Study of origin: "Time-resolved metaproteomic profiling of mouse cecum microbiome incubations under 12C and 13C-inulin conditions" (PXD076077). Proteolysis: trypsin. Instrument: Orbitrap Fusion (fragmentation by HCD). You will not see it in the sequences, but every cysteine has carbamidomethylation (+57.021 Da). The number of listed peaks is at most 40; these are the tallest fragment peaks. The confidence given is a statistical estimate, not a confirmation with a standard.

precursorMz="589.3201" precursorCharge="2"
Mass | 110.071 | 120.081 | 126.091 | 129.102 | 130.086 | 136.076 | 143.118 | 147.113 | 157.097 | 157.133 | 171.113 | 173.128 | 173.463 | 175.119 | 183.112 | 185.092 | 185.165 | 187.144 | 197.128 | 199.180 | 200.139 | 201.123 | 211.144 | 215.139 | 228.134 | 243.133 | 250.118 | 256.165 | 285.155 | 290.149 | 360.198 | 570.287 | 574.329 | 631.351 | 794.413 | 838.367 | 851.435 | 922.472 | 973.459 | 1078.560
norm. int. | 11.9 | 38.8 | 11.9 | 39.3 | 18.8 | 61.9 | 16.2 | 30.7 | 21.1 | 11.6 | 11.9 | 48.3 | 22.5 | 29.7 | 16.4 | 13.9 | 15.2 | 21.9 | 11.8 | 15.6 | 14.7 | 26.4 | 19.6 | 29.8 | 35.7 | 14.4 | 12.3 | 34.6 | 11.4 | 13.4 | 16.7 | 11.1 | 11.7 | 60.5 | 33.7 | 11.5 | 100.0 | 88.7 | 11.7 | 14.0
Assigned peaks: 129.10 a2 | 136.08 Y immonium | 143.12 internal-VA-CO | 157.10 b2 | 171.11 internal-VA | 175.12 y1 | 187.14 internal-TI-CO | 197.13 internal-TI-H2O | 215.14 internal-TI | 228.13 internal-GVA | 256.17 b3 | 285.16 internal-GVAG | 360.20 y3 | 574.33 y5 | 631.35 y6 | 794.41 y7 | 851.44 y8 | 922.47 y9 | 1078.56 y11
Peptide matches:
* VGVAGYGTIGQR - secure
PTMs: none | Calculated mass: 1176.6251 Da | Precursor mass error: +0.4 ppm | Explained intensity: 62% | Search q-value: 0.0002